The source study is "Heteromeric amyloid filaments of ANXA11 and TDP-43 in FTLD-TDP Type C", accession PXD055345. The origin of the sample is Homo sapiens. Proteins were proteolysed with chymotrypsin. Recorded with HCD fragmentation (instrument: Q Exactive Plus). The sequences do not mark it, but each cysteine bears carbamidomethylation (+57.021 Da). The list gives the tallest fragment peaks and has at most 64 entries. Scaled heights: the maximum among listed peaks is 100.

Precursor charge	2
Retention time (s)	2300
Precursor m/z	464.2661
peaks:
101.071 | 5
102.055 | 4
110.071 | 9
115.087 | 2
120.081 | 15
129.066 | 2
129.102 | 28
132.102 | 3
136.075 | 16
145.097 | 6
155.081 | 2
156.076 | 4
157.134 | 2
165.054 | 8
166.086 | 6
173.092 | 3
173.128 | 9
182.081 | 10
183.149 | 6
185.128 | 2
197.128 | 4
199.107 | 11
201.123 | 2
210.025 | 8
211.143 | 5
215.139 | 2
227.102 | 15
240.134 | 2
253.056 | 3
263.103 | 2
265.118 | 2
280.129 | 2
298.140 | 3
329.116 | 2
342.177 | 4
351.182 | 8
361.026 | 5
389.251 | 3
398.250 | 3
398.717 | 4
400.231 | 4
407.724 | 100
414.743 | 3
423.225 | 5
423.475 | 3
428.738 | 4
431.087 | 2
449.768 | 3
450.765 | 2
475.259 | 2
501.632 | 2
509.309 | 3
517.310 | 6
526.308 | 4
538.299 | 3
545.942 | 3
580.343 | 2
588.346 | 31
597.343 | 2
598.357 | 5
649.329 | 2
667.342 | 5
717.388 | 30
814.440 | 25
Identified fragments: y7++ at 407.724; y5 at 588.346; y6 at 717.388; y7 at 814.440; internal-PE at 227.102; internal-PE-CO at 199.107; y4 at 517.310; a2 at 183.149; b2 at 211.143; Imm-Q at 101.071; b7++ at 398.717; Imm-E at 102.055; y3 at 389.251; internal-PEA at 298.140; y1 at 132.102; internal-PEA-H2O at 280.129
Peptide call: IPEAQTRL
Confidence: 99%
Calculated monoisotopic mass: 926.5185 Da
Precursor mass error: -1.0 ppm
Matched intensity: 52%
Cleavages seen: 6 of 7
Precursor neutral mass: 926.518 Da
Stretches of unproven order: T6-R7